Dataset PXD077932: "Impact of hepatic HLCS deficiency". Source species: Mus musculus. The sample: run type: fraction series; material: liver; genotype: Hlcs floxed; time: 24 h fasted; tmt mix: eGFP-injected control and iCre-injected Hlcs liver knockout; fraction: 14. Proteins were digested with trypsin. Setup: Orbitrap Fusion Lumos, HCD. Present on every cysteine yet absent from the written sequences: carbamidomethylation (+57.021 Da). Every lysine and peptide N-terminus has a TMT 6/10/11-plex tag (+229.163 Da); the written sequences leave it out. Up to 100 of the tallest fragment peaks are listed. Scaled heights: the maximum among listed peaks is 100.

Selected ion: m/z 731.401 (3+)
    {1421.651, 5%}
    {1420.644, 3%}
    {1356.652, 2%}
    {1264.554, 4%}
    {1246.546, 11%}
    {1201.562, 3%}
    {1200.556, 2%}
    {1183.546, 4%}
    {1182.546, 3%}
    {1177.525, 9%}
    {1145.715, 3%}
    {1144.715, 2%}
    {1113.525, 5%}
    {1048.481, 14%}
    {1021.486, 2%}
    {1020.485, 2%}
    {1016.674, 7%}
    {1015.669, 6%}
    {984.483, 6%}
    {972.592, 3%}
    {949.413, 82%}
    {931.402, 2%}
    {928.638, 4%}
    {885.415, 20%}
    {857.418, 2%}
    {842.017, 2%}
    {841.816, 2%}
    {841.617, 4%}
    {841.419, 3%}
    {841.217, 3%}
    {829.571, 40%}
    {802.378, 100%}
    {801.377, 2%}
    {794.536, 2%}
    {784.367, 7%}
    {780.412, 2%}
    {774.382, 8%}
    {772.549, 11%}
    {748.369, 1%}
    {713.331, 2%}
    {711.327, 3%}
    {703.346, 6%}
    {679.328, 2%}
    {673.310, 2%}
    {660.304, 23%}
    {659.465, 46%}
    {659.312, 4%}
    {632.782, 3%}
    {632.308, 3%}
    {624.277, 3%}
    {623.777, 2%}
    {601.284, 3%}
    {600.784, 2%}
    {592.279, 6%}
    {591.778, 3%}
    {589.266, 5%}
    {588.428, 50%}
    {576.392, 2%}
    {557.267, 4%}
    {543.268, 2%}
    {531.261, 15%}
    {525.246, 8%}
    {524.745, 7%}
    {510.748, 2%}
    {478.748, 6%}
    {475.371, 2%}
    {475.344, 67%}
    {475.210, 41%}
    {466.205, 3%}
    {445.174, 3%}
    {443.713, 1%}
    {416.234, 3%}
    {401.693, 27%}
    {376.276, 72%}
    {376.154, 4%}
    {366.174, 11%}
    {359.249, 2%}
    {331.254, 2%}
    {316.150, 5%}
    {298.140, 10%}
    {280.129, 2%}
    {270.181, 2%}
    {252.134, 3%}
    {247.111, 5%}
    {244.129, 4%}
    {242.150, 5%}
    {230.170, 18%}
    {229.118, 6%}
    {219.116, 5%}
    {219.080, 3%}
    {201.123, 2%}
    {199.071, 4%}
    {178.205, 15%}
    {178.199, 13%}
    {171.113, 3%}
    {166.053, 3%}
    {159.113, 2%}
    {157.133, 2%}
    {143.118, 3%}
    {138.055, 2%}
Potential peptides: {"GEDEAAM[Oxidation]VESVGLALVK": "almost certain"}
Molecular formula: C89[13C]8H164N20[15N]2O32S
Bonds covered: 14 of 16
Protein: Bifunctional UDP-N-acetylglucosamine 2-epimerase/N-acetylmannosamine kinase (Gne, Q91WG8)
Organism: Mus musculus
Order taken from the database: G1-E2
Fragment ions: 143.118 -> internal GL-CO, 171.113 -> internal GL, 201.123 -> internal VE-CO, 219.080 -> internal AM[Oxidation], 219.116 -> internal M[Oxidation]V-CO, 229.118 -> internal VE, 230.170 -> tag ion, 242.150 -> internal GLA, 244.129 -> internal SVG, 247.111 -> internal M[Oxidation]V, 270.181 -> internal VGL, 298.140 -> internal VES-H2O, 316.150 -> internal VES, 359.249 -> y1-NH3, 376.154 -> internal M[Oxidation]VE, 376.276 -> y1, 416.234 -> b2, 475.344 -> y2, 531.261 -> b3, 588.428 -> y3, 632.308 -> a4, 659.465 -> y4, 660.304 -> b4, 713.331 -> b5-H2O, 772.549 -> y5, 774.382 -> a6, 784.367 -> b6-H2O, 802.378 -> b6, 829.571 -> y6, 885.415 -> b7-CH4SO, 928.638 -> y7, 931.402 -> b7-H2O, 949.413 -> b7, 984.483 -> b8-CH4SO, 1015.669 -> y8, 1016.674 -> y8 13C, 1020.485 -> a8, 1021.486 -> a8 13C, 1048.481 -> b8, 1113.525 -> b9-CH4SO, 1144.715 -> y9, 1177.525 -> b9, 1200.556 -> b10-CH4SO, 1201.562 -> b10-CH4SO 13C, 1246.546 -> b10-H2O, 1264.554 -> b10, 1356.652 -> b12-CH4SO, 1420.644 -> b12